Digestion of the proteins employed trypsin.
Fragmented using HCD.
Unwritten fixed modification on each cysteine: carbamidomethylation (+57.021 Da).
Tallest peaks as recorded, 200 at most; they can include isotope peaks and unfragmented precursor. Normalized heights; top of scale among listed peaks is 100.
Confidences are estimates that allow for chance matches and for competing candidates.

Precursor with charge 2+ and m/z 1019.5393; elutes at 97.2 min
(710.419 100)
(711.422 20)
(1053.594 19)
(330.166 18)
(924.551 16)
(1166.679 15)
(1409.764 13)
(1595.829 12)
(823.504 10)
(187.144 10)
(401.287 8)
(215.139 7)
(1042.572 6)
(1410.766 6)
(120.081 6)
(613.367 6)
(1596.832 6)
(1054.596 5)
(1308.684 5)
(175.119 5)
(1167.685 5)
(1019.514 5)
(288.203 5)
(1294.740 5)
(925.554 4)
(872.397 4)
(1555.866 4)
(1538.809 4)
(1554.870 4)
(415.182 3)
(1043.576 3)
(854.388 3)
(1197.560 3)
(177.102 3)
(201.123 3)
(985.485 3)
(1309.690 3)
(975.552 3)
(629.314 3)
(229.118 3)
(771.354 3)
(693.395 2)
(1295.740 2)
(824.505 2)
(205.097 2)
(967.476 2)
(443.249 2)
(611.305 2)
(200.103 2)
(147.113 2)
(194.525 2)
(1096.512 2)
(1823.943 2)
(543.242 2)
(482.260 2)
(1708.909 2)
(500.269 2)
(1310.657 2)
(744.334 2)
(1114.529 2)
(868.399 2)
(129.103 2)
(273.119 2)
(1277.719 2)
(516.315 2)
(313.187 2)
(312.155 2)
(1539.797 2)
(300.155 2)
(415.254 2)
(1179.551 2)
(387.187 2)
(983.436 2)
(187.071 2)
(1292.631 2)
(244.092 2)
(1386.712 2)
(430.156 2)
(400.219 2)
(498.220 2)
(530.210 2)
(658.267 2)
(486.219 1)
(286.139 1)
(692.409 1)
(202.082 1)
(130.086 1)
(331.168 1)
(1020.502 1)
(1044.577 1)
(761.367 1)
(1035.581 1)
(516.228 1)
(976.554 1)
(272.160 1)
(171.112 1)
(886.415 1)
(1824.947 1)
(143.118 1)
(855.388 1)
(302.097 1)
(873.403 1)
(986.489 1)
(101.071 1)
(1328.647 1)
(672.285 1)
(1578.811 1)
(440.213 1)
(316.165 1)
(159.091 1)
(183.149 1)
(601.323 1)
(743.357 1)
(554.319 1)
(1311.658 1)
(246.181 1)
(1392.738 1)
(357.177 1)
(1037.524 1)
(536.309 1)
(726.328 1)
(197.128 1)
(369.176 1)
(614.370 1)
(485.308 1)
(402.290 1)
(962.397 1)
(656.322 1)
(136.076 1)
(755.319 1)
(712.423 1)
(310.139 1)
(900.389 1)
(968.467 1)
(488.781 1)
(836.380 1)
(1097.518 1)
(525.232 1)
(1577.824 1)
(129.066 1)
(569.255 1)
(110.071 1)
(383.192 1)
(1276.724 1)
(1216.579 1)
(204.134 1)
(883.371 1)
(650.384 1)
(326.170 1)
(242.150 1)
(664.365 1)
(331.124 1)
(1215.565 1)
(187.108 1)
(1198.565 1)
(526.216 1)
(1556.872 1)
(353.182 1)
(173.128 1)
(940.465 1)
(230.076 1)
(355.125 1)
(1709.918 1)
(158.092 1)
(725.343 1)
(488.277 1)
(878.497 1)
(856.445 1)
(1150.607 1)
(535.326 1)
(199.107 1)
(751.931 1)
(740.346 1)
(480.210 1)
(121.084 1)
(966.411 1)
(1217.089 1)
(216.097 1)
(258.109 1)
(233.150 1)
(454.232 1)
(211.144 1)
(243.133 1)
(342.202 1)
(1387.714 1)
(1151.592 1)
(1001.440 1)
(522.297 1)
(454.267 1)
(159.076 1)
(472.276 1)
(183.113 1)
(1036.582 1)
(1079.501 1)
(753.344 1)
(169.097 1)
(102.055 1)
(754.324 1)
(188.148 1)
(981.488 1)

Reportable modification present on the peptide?
Yes, specifically deamidation on N7.

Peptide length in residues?
It has 18 residues.

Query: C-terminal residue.
It is arginine (R).

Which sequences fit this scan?
TLDLGEN(deam)QLETLPPDLLR
Confidence: probable

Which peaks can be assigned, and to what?
mz,ion
101.071,imm Q
102.055,imm E
143.118,internal LG-CO
158.092,y1-NH3
159.076,internal GE-CO
171.112,internal LG
175.119,y1
183.149,internal LP-CO
187.071,internal GE
187.144,a2
188.148,a2 iso1
197.128,b2-H2O
201.123,internal LD-CO
211.144,internal LP
215.139,b2
216.097,internal N(deam)Q-CO
229.118,internal LD
242.150,internal QL
243.133,internal LE
244.092,internal N(deam)Q
286.139,internal DLG
288.203,y2
300.155,internal LGE
302.097,internal GEN(deam)
310.139,internal PPD
312.155,b3-H2O
326.170,internal PDL
330.166,b3
331.168,b3 iso1
342.202,internal LDL
357.177,internal N(deam)QL
401.287,y3
402.290,y3 iso1
415.182,internal DLGE
415.254,a4
430.156,internal GEN(deam)Q
443.249,b4
472.276,a5
482.260,b5-H2O
486.219,internal EN(deam)QL
500.269,b5
516.315,y4
536.309,internal PPDLL
601.323,a6
611.305,b6-H2O
613.367,y5
614.370,y5 iso1
629.314,b6
692.409,y6-H2O
693.395,y6-NH3
710.419,y6
711.422,y6 iso1
712.423,y6 iso2
726.328,b7-H2O
744.334,b7
823.504,y7
824.505,y7 iso1
854.388,b8-H2O
855.388,b8-H2O iso1
872.397,b8
873.403,b8 iso1
924.551,y8
925.554,y8 iso1
967.476,b9-H2O
985.485,b9
986.489,b9 iso1
1035.581,y9-H2O
1036.582,y9-H2O iso1
1053.594,y9
1054.596,y9 iso1
1096.512,b10-H2O
1097.518,b10-H2O iso1
1114.529,b10
1166.679,y10
1167.685,y10 iso1
1197.560,b11-H2O
1198.565,b11-H2O iso1
1215.565,b11
1276.724,y11-H2O
1277.719,y11-NH3
1294.740,y11
1295.740,y11 iso1
1310.657,b12-H2O
1311.658,b12-H2O iso1
1328.647,b12
1392.738,y12-NH3
1409.764,y12
1410.766,y12 iso1
1538.809,y13
1577.824,y14-H2O
1578.811,y14-NH3
1595.829,y14
1596.832,y14 iso1
1708.909,y15
1709.918,y15 iso1
1823.943,y16
1824.947,y16 iso1

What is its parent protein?
Leucine-rich alpha-2-glycoprotein (LRG1, P02750), residues 192 to 209.

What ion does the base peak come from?
The peak at m/z 710.419 comes from y6, that is, the last 6 residues (PPDLLR), charge 1+.

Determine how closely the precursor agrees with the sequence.
Against the calculated m/z of 1019.5388, the error is +0.5 ppm.

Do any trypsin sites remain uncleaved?
No site was missed.